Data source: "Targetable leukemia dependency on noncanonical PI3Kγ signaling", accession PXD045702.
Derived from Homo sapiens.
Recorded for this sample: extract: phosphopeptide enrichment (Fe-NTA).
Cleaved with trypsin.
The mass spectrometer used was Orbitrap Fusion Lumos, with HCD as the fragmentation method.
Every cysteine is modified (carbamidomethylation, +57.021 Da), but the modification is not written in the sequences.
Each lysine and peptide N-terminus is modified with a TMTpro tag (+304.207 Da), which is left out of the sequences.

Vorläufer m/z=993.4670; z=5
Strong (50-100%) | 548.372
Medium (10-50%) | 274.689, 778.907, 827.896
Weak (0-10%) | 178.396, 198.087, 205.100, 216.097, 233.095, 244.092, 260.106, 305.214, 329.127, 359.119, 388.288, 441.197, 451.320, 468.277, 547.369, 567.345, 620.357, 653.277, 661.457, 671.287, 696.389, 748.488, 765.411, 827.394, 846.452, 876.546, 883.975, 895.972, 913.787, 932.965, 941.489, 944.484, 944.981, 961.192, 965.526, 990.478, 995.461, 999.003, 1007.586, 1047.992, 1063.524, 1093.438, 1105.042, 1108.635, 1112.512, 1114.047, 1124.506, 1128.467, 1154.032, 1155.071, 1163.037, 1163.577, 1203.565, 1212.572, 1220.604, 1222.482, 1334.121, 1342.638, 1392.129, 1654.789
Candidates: {"YVES[+79.9663]DDEKPLDDETVNEDASNENSENDITMQSLPK": "99%"}
Molecular formula: C186[13C]21H328N45[15N]6O84PS
Monoisotopic mass: 4962.2947 Da
Bond coverage: 20 of 34
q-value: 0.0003
Protein match: Transcriptional regulator ATRX (ATRX, P46100)
Order not fixed by the main ion series: S4-D6, P9-L10, N16-E17, D18-I28
Annotation: 198.087 is internal QS-H2O; 205.100 is internal TM-CO; 216.097 is internal QS; 233.095 is internal TM; 244.092 is internal NE; 260.106 is internal MQ; 274.689 is y2^2; 305.214 is tag ion; 359.119 is internal NED; 441.197 is internal PLDD; 451.320 is y1; 468.277 is b1; 548.372 is y2; 567.345 is b2; 661.457 is y3; 671.287 is internal PLDDET; 696.389 is b3; 748.488 is y4; 765.411 is b4-H3PO4; 778.907 is b8-H3PO4^2; 827.896 is b8^2; 876.546 is y5; 883.975 is b10-H3PO4^2; 932.965 is b10^2; 941.489 is b11-H3PO4^2; 990.478 is b11^2; 995.461 is b6-H3PO4; 999.003 is b12-H3PO4^2; 1007.586 is y6; 1047.992 is b12^2; 1063.524 is b13-H3PO4^2; 1093.438 is b6; 1108.635 is y7; 1112.512 is b13^2; 1114.047 is b14-H3PO4^2; 1124.506 is b7-H3PO4; 1154.032 is b14-H2O^2; 1163.037 is b14^2; 1163.577 is b15-H3PO4^2; 1203.565 is b15-H2O^2; 1212.572 is b15^2; 1220.604 is b16-H3PO4^2; 1222.482 is b7; 1334.121 is b17^2; 1342.638 is b18-H3PO4^2; 1654.789 is b8